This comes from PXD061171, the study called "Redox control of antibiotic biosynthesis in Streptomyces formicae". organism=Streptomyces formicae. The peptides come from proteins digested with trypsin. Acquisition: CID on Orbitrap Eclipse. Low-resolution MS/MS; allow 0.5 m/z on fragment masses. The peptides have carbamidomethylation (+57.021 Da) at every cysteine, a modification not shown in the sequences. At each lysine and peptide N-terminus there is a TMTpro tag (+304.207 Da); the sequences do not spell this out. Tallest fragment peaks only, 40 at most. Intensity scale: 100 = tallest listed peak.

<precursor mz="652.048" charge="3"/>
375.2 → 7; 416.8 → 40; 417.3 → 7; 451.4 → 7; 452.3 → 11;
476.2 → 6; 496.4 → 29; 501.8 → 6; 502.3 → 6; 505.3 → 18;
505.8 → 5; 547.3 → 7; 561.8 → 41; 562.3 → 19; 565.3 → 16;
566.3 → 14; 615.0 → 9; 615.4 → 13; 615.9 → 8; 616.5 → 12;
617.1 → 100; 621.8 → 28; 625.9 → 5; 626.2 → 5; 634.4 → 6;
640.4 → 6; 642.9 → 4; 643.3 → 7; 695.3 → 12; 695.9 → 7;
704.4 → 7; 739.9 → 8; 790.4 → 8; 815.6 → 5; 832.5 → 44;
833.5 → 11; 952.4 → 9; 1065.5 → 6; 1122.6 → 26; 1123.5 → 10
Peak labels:
416.8 y5++
451.4 y1
496.4 b7-H2O++
505.3 b7++
561.8 b8++
565.3 y2
617.1 y9++
695.3 b11++
704.4 b4-H2O
815.6 y5-NH3
832.5 y5
833.5 y5 isotope
1122.6 b8
1123.5 b8 isotope
Call: VCASSSLIPAVNK
Match confidence: 0.90
Formula: C73[13C]14H150N18[15N]4O25S | Calculated monoisotopic mass: 1953.1214 Da | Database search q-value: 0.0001 | Source protein: Probable acyl-CoA dehydrogenase fadE25 (KY5_3219, A0A291Q9R5) | Protein positions: 69-81 | Taxon: Streptomyces formicae | Precursor neutral mass: 1953.122 Da